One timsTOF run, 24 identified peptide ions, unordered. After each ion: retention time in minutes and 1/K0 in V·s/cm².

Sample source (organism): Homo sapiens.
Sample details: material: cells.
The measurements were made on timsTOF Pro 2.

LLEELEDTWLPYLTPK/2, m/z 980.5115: 112.8 min, 1/K0 1.147
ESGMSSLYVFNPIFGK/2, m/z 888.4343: 105.0 min, 1/K0 1.083
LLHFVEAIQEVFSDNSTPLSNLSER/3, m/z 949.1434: 111.9 min, 1/K0 0.977
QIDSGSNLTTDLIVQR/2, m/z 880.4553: 80.0 min, 1/K0 1.066
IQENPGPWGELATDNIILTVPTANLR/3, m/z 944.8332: 109.7 min, 1/K0 1.024
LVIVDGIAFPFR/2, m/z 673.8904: 106.6 min, 1/K0 0.944
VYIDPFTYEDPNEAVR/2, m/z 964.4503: 93.0 min, 1/K0 1.122
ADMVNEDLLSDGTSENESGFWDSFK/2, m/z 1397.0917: 105.6 min, 1/K0 1.350
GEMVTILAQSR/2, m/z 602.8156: 67.3 min, 1/K0 0.920
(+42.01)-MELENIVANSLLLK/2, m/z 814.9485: 118.6 min, 1/K0 1.100
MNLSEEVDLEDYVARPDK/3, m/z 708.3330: 89.6 min, 1/K0 0.936
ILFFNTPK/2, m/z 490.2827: 82.8 min, 1/K0 0.838
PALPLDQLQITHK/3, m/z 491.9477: 76.2 min, 1/K0 0.798
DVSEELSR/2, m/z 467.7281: 43.0 min, 1/K0 0.790
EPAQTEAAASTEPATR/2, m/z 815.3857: 38.9 min, 1/K0 0.995
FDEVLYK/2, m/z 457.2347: 57.7 min, 1/K0 0.764
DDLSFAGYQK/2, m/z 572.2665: 63.6 min, 1/K0 0.882
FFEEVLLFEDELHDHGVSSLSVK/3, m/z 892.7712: 107.5 min, 1/K0 1.048
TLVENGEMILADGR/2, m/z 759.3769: 82.5 min, 1/K0 1.003
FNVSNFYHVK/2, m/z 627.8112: 67.8 min, 1/K0 0.945
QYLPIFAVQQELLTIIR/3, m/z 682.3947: 118.7 min, 1/K0 0.940
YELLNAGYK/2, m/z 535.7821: 62.0 min, 1/K0 0.852
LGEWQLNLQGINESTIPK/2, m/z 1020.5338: 98.1 min, 1/K0 1.173
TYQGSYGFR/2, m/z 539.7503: 46.9 min, 1/K0 0.840